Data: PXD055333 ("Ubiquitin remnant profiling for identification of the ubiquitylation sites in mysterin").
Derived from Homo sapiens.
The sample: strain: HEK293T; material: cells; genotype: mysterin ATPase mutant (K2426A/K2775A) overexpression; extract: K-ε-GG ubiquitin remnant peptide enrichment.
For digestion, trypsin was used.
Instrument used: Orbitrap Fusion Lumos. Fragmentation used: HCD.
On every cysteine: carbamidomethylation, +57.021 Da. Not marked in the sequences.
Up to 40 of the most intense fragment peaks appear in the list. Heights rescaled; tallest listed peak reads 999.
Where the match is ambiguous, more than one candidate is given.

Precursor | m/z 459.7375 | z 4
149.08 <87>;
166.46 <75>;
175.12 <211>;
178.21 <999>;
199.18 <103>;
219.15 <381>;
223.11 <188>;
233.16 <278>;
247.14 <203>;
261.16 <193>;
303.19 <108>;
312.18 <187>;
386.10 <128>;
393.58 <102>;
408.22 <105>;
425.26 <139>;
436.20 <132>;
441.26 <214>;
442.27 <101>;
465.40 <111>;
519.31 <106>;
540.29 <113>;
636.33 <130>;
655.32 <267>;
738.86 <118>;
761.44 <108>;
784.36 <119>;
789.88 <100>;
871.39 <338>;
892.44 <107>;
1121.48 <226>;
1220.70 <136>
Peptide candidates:
1. VFIIK(+114.04)SYSEDDIHR (0.99)
Modifications: a diglycine remnant of ubiquitin on K5
Calculated monoisotopic mass: 1834.9214 Da
Explained intensity: 49%
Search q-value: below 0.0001
Measured neutral mass: 1834.921 Da
Order not fixed by the main ion series: V1-F2, I4-K5, S6-Y7
Peaks accounted for: 175.12 -> y1, 219.15 -> a2, 233.16 -> int(FI-CO), 247.14 -> b2, 261.16 -> int(FI), 312.18 -> y2, 425.26 -> y3, 436.20 -> y7(2+), 540.29 -> y4, 655.32 -> y5, 738.86 -> y11(2+), 784.36 -> y6, 871.39 -> y7, 1121.48 -> y9